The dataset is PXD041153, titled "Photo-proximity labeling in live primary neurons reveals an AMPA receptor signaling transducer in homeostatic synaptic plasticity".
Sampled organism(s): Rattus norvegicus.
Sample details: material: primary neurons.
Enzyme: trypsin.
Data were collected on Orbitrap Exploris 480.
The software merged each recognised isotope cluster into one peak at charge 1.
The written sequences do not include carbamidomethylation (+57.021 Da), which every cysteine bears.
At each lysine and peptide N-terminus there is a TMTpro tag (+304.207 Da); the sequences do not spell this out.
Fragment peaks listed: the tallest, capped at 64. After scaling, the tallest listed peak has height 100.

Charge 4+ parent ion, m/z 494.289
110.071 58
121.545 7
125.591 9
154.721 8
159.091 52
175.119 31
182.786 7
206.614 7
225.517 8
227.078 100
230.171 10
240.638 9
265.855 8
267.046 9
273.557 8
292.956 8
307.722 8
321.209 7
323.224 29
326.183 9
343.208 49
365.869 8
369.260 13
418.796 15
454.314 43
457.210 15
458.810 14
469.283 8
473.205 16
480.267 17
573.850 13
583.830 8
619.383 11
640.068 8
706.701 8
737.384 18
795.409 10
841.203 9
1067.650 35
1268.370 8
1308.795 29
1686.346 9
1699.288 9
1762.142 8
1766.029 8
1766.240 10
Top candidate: KVACIGAWHPAR
Confidence: very strong, 99%
PTMs: only the fixed ones; Calculated mass: 1973.1279 Da; Matched intensity: 49%; Neutral mass: 1973.127 Da
Ion assignments:
- 175.119: y(1)
- 343.208: y(3)
- 480.267: y(4)
- 240.638: y(4)++
- 737.384: y(6)
- 369.260: b(1)++
- 418.796: b(2)++
- 454.314: b(3)++
- 1067.650: b(4)
- 619.383: b(6)++
- 1308.795: b(7)
- 326.183: y(3)-NH3
- 110.071: imm(H)
- 159.091: imm(W)